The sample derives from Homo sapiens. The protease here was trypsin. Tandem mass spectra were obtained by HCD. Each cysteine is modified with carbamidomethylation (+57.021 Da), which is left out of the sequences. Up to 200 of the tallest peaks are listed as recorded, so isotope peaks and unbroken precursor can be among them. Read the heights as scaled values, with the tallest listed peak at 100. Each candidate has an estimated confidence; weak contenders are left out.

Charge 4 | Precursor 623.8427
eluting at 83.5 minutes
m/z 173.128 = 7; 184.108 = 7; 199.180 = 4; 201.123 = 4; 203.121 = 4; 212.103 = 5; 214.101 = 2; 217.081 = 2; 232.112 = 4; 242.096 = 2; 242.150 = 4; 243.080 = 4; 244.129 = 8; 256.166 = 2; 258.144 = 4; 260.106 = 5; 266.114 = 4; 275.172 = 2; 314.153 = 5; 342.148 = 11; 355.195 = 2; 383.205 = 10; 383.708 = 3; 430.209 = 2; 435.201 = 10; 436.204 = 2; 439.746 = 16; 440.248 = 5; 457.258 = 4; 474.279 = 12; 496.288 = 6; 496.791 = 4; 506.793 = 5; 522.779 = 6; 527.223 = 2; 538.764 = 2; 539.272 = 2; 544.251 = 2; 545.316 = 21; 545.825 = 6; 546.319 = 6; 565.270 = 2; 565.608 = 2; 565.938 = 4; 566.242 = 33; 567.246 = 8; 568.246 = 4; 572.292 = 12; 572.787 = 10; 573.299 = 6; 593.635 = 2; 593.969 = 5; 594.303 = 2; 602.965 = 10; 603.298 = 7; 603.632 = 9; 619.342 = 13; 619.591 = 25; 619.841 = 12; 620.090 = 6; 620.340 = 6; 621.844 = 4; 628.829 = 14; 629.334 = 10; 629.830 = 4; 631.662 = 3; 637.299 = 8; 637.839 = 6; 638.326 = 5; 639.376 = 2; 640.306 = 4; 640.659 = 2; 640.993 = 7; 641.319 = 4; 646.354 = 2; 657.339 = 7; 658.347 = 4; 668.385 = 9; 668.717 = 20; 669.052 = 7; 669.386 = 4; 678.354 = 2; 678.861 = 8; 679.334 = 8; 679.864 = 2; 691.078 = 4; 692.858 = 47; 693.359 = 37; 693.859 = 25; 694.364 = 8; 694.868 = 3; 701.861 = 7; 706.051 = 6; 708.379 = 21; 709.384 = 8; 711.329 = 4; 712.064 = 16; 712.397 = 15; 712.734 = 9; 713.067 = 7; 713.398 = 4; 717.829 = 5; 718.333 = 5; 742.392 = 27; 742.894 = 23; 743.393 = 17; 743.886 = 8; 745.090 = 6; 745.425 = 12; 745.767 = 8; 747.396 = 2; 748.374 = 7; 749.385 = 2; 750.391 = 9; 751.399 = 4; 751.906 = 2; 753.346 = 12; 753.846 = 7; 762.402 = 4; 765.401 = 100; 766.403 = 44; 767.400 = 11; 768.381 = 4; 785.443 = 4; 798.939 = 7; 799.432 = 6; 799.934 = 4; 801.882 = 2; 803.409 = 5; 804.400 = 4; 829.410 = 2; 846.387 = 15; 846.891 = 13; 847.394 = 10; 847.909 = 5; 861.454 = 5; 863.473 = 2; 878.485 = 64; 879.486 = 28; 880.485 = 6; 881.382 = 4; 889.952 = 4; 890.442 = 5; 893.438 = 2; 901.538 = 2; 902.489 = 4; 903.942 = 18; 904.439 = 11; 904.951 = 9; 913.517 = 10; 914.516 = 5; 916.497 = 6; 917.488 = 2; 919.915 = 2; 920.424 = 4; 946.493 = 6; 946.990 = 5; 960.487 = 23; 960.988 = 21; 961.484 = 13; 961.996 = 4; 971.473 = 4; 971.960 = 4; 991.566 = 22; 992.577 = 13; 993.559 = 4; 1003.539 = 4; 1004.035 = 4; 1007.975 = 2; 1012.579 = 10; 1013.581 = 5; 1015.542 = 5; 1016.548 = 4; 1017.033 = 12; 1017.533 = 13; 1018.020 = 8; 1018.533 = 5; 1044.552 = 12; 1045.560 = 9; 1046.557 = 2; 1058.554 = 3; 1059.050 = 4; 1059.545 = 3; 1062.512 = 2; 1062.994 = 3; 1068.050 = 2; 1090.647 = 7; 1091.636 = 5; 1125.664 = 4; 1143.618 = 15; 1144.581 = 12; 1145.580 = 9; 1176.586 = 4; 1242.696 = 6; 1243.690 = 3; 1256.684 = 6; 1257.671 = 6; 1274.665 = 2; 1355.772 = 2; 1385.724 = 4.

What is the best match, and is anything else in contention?
QMVMSLRVSELQVLLGYAGRNK [99%]

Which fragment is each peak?
  765.401 y7
  878.485 y8
  692.858 b12-H2O++
  766.403 y7 isotope
  693.359 b12-H2O++ isotope
  879.486 y8 isotope
  742.392 b13-H2O++
  693.859 b12-H2O++ 2nd isotope
  619.591 prec-NH3++++
  742.894 b13-H2O++ isotope
  991.566 y9
  545.316 y5
  708.379 y6
  668.717 y18+++ isotope
  743.393 b13-H2O++ 2nd isotope
  712.064 y19+++
  439.746 y8++
  712.397 y19+++ isotope
  628.829 b11-H2O++
  992.577 y9 isotope
  619.342 prec-H2O++++
  619.841 prec-NH3++++ isotope
  572.292 b10-H2O++
  474.279 y4
  745.425 y20+++ isotope
  342.148 b3-NH3
  767.400 y7 2nd isotope
  383.205 y7++
  629.334 b11-H2O++ isotope
  668.385 y18+++
  712.734 y19+++ 2nd isotope
  709.384 y6 isotope
  244.129 y2-NH3
  745.767 y20+++ 2nd isotope
  694.364 b12-H2O++ 3rd isotope
  798.939 b14-H2O++
  173.128 internal SL-CO
  748.374 y7-NH3
  713.067 y19+++ 3rd isotope
  701.861 b12++
  1090.647 y10
  669.052 y18+++ 2nd isotope
  620.090 prec-NH3++++ 2nd isotope
  880.485 y8 2nd isotope
  745.090 y20+++
  545.825 y10++
  496.288 y9++
  620.340 prec-NH3++++ 3rd isotope
  546.319 y5 isotope
  637.839 b11++
  440.248 y8++ isotope
  861.454 y8-NH3
  260.106 b2
  457.258 y4-NH3
  243.080 b2-NH3
  232.112 a2
  669.386 y18+++ 3rd isotope
  993.559 y18-NH3++
  629.830 b11-H2O++ 2nd isotope
  242.150 internal LQ
  201.123 internal SL
  496.791 y9++ isotope
  383.708 y7++ isotope
  242.096 b2-H2O
  639.376 y17+++
  829.410 b7-NH3
  1274.665 b11
  217.081 internal SE

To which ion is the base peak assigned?
You are looking at y7 at m/z 765.401, which corresponds to the last 7 residues (GYAGRNK), charge 1+.